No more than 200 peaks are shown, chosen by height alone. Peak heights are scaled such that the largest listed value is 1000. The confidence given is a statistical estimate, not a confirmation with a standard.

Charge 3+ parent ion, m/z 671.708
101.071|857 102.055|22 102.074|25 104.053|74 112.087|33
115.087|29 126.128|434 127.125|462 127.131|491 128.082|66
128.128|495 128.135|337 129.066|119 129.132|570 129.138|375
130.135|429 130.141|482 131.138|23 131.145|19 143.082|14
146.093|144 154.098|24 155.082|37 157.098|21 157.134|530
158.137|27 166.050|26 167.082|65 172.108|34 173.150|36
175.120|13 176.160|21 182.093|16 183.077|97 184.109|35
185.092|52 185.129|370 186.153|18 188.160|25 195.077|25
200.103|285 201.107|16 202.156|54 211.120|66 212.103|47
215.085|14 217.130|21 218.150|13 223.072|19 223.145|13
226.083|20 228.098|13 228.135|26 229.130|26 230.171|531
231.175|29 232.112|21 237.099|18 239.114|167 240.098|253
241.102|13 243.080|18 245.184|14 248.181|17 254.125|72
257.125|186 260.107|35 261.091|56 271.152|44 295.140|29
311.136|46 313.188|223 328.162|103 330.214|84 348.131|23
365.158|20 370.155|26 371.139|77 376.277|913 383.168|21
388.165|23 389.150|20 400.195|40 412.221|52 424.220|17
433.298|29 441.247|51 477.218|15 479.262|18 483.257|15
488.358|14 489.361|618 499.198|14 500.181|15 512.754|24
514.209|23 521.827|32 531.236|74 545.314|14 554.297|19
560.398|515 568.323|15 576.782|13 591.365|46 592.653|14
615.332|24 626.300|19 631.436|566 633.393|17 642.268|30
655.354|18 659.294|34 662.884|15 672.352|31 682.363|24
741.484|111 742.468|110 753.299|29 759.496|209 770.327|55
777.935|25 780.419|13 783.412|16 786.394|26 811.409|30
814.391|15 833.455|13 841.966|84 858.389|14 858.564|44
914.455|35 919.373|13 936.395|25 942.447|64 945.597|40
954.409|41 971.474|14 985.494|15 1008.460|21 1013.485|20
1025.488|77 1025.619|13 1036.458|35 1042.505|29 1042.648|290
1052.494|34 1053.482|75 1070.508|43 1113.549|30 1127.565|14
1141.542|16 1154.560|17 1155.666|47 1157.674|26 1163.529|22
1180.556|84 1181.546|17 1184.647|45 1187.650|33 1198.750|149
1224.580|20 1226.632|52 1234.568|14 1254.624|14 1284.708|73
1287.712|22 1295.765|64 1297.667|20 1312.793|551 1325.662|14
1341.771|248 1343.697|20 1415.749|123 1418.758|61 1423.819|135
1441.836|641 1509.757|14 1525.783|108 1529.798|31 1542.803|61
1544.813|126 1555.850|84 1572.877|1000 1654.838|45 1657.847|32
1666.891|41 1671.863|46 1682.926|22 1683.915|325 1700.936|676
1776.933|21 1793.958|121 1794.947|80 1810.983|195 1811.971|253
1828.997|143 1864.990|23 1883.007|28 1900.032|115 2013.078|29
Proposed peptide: LAQQMENRPSVQAALK[TMT6plex] (confidence 99%)
Modifications: a TMT 6/10/11-plex tag on K16; Molecular formula: C83[13C]4H150N25[15N]O26S; Intensity explained: 77%; Cleavages seen: 15 of 15; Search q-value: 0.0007; Protein's organism: Homo sapiens; Measured neutral mass: 2012.102 Da
Peak identities: 376.277 -> y1, 489.361 -> y2, 245.184 -> y2(2+), 560.398 -> y3, 631.436 -> y4, 759.496 -> y5, 858.564 -> y6, 945.597 -> y7, 1042.648 -> y8, 521.827 -> y8(2+), 1198.750 -> y9, 1312.793 -> y10, 1441.836 -> y11, 1572.877 -> y12, 1700.936 -> y13, 1828.997 -> y14, 1900.032 -> y15, 185.129 -> b2, 313.188 -> b3, 441.247 -> b4, 971.474 -> b8, 1254.624 -> b11, 742.468 -> y5-17, 1025.619 -> y8-17, 591.365 -> y9-17(2+), 1295.765 -> y10-17, 1423.819 -> y11-18, 1555.850 -> y12-17, 777.935 -> y12-18(2+), 1682.926 -> y13-18, 1683.915 -> y13-17, 841.966 -> y13-18(2+), 1810.983 -> y14-18, 1811.971 -> y14-17, 1883.007 -> y15-17, 424.220 -> b4-17, 157.134 -> a2, 1226.632 -> a11, 115.087 -> AA-28 internal, 143.082 -> AA internal, 157.098 -> PS-28 internal, 167.082 -> PS-18 internal, 172.108 -> AQ-28 internal, 185.092 -> PS internal, 200.103 -> AQ internal, 228.135 -> VQ internal, 229.130 -> QQ-28 internal, 232.112 -> QM-28 internal, 243.080 -> ME-18 internal, 257.125 -> QQ internal, 260.107 -> QM internal, 261.091 -> ME internal, 271.152 -> NR internal, 328.162 -> AQQ internal, 371.139 -> QME-18 internal, 388.165 -> QQM internal, 389.150 -> QME internal, 400.195 -> ENR internal, 412.221 -> PSVQ internal, 483.257 -> PSVQA internal, 531.236 -> MENR internal, 554.297 -> PSVQAA internal, 101.071 -> immonium Q, 102.055 -> immonium E, 104.053 -> immonium M, 112.087 -> immonium R-17, 230.171 -> whole tag, 126.128 -> reporter, 127.125 -> reporter, 127.131 -> reporter, 128.128 -> reporter, 128.135 -> reporter, 129.132 -> reporter, 129.138 -> reporter, 130.135 -> reporter, 130.141 -> reporter, 131.138 -> reporter, 131.145 -> reporter, 102.074 -> immonium Q isotope, 158.137 -> a2 isotope, 201.107 -> AQ internal isotope, 231.175 -> whole tag isotope

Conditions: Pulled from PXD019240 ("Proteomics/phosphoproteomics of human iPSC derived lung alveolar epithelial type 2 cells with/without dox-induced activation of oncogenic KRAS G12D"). The sample under study is from Homo sapiens. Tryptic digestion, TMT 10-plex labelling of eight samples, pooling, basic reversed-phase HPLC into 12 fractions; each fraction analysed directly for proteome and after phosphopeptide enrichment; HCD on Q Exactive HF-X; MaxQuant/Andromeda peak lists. Conditions of this sample: strain: iPSC line with NKX2-1 GFP and SFTPC tdTomato reporters; material: iPSC-derived alveolar epithelial type 2 cells; genotype: doxycycline-inducible KRAS G12D in AAVS1; extract: whole proteome; tmt mix: doxycycline vs vehicle. Protein cleavage by trypsin. The mass spectrometer used for acquisition was Q Exactive HF-X. These are deconvoluted peaks, so an ion of higher charge, the precursor included, can appear at its 1+ m/z.